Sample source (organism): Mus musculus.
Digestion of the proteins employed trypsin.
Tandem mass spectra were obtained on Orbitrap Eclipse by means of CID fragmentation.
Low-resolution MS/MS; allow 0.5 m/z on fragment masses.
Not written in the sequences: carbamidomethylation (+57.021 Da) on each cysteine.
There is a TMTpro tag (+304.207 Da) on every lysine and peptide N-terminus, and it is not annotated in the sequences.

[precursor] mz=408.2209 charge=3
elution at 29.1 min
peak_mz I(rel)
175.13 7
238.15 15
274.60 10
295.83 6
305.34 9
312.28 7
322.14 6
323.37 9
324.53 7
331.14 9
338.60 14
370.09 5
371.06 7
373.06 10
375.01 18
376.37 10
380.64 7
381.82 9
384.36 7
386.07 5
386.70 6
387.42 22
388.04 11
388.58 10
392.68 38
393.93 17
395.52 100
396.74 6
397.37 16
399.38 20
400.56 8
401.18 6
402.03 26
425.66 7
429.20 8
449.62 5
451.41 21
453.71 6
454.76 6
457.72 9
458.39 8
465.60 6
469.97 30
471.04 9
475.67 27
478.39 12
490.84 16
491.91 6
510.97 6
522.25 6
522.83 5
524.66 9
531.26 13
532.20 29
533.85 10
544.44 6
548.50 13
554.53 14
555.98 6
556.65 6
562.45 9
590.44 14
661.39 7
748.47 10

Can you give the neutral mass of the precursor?
Using (m/z − 1.00728) × 3, the mass is 1221.641 Da.

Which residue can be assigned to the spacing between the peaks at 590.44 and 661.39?
Subtraction gives 70.95, which matches the residue mass of alanine (A) (71.04).

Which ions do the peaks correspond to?
y1 175.13, y4(2+) 295.83, y2 312.28, y6(2+) or b5(2+) 375.01, a1 376.37, b3-H2O 544.44, b3 562.45, y4 590.44, y5 661.39, y6 or b5 748.47

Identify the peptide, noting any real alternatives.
{"VASADYHR": "very high, 98%"}

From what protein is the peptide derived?
Mortality factor 4-like protein 2 (Morf4l2, Q9R0Q4), residues 278 to 285.

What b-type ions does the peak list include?
b3.

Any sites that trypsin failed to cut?
Count: 0.

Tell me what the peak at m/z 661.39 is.
m/z 661.39 represents y5, namely the last 5 residues (ADYHR), charge 1+.